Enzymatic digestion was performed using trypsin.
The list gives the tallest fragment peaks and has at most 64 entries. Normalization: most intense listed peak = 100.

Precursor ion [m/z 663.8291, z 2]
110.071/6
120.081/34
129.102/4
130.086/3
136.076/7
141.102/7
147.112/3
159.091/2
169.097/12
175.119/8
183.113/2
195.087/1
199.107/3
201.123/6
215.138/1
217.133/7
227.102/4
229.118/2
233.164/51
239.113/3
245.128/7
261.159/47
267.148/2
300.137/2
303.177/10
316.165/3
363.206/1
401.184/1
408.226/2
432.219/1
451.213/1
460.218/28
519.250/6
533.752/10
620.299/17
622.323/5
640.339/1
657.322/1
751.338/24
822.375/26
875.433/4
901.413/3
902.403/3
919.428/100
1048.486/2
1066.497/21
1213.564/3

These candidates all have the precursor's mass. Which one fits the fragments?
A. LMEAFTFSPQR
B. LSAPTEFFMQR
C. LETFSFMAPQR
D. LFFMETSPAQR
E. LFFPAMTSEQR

E, sequence LFFPAMTSEQR.

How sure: 0.99
Ion assignments: 175.12 (y1) | 303.18 (y2) | 432.22 (y3) | 519.25 (y4) | 620.30 (y5) | 751.34 (y6) | 822.38 (y7) | 919.43 (y8) | 460.22 (y8++) | 1066.50 (y9) | 533.75 (y9++) | 1213.56 (y10) | 261.16 (b2) | 408.23 (b3) | 901.41 (y8-H2O) | 902.40 (y8-NH3) | 451.21 (y8-H2O++) | 1048.49 (y9-H2O) | 233.16 (a2) | 141.10 (internal-PA-CO) | 169.10 (internal-PA) | 217.13 (internal-FP-CO) | 245.13 (internal-FP) | 300.14 (internal-PAM) | 316.17 (internal-FPA) | 401.18 (internal-PAMT) | 120.08 (Imm-F)